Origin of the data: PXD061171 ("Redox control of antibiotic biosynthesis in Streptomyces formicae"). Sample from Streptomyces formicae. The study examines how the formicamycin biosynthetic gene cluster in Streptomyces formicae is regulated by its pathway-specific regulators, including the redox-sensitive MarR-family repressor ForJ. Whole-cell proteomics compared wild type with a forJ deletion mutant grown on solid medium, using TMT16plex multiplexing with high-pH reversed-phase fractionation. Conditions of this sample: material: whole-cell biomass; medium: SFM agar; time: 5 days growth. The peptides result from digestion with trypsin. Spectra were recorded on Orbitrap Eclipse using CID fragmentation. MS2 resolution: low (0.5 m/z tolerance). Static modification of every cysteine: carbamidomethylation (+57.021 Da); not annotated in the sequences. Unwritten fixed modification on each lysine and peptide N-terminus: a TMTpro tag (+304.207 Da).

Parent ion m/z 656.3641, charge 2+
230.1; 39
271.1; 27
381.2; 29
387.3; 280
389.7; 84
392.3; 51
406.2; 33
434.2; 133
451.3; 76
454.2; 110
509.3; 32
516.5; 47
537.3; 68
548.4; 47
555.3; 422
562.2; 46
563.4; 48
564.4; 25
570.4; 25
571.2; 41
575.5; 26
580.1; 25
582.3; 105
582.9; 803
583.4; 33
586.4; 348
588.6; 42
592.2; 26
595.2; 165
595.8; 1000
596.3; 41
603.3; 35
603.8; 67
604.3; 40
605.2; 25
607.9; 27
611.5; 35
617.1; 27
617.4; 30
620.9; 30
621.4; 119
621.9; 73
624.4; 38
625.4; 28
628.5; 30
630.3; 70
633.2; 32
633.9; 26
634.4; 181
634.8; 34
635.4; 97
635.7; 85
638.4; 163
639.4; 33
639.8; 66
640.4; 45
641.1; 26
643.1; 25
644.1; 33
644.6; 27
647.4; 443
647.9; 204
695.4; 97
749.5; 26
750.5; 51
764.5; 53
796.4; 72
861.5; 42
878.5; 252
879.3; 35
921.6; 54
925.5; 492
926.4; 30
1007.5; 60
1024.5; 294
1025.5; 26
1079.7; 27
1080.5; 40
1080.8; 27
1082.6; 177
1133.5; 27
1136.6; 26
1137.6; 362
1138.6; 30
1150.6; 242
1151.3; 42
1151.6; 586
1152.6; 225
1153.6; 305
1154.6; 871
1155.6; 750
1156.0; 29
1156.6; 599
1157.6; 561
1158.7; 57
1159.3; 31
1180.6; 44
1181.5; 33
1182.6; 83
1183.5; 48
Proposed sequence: ENFTEVLR 99%
Mods: only the fixed ones
Calculated monoisotopic mass: 1310.7155 Da
Precursor error: -1.4 ppm
Matched intensity: 21%
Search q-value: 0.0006
From protein: Transcriptional regulator, TetR family (KY5_2473, A0A291Q6Y8)
Location: 124-131
Species: Streptomyces formicae
Precursor neutral mass: 1310.714 Da
Fragment annotation: 387.3 y3; 406.2 a1; 434.2 b1; 548.4 b2; 617.4 y5; 647.4 precursor-H2O^2+; 695.4 b3; 764.5 y6; 796.4 b4; 861.5 y7-NH3; 878.5 y7; 879.3 y7 isotope; 925.5 b5; 926.4 b5 isotope; 1007.5 b6-NH3; 1024.5 b6; 1025.5 b6 isotope; 1137.6 b7; 1138.6 b7 isotope